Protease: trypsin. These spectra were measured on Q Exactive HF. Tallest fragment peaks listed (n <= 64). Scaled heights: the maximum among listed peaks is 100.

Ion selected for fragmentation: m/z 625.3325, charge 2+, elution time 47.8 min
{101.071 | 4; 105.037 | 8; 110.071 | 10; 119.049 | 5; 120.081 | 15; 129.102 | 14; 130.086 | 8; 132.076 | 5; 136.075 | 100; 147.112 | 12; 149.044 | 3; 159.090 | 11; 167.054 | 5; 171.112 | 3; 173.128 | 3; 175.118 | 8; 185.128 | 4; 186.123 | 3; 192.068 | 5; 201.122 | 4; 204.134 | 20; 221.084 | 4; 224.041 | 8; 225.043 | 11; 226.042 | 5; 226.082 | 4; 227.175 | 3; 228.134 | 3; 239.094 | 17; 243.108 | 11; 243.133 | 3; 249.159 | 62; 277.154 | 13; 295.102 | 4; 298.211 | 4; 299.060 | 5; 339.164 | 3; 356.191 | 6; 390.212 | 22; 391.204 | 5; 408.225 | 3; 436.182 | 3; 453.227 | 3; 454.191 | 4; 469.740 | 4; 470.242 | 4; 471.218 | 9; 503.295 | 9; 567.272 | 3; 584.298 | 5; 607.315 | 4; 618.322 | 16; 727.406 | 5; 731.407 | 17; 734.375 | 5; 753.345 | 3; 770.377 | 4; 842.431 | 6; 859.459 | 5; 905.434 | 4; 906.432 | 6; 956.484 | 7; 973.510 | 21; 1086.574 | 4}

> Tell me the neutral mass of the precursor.
Using (m/z − 1.00728) × 2, the mass is 1248.650 Da.

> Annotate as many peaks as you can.
147.112 (y1+ +K) | 204.134 (y2+ +G) | 390.212 (y3+ +W) | 503.295 (y4+ +L) | 618.322 (y5+ +D) | 731.407 (y6+ +L) | 859.459 (y7+ +Q) | 973.510 (y8+ +N) | 277.154 (b2+ +YL) | 129.102 (y1-H2O+) | 130.086 (y1-NH3+) | 186.123 (y2-H2O+) | 956.484 (y8-NH3+) | 842.431 (b7-H2O+) | 249.159 (a2+) | 228.134 (int. LN) | 243.108 (int. NQ) | 356.191 (int. LNQ) | 471.218 (int. NQLD) | 101.071 (imm(Q)) | 136.075 (imm(Y)) | 159.090 (imm(W))

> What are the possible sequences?
YLNQLDLWGK
Estimated probability: 99%

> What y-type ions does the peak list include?
y1, y2, y3, y4, y5, y6, y7 and y8.

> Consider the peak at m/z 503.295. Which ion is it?
The m/z 503.295 peak is y4+, meaning the last 4 residues (LWGK), charge 1+.